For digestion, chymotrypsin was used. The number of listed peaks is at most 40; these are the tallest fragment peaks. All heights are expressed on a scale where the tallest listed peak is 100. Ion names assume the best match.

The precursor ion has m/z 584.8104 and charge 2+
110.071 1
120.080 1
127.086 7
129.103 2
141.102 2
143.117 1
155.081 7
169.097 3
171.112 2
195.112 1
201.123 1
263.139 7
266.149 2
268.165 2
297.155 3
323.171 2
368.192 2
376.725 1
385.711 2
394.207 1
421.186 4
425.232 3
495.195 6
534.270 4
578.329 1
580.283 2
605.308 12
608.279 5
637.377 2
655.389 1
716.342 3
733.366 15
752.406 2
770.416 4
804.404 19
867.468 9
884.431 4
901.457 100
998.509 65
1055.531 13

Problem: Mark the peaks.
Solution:
127.086 internal GP-CO
141.102 internal PA-CO
143.117 a(2)
155.081 internal GP
169.097 internal PA
171.112 b(2)
195.112 internal PP
266.149 internal PPA
268.165 b(3)
297.155 internal PAQ
323.171 internal GPPA
368.192 internal PAQA
394.207 internal PPAQ
421.186 y(3)
534.270 y(4)
578.329 internal PPAQAI
605.308 y(5)
637.377 internal PAQAIR
716.342 y(6)-NH3
733.366 y(6)
804.404 y(7)
884.431 y(8)-NH3
901.457 y(8)
998.509 y(9)
1055.531 y(10)

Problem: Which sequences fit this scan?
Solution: IGPPAQAIRDM - 99%

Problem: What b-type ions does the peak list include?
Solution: b2 and b3.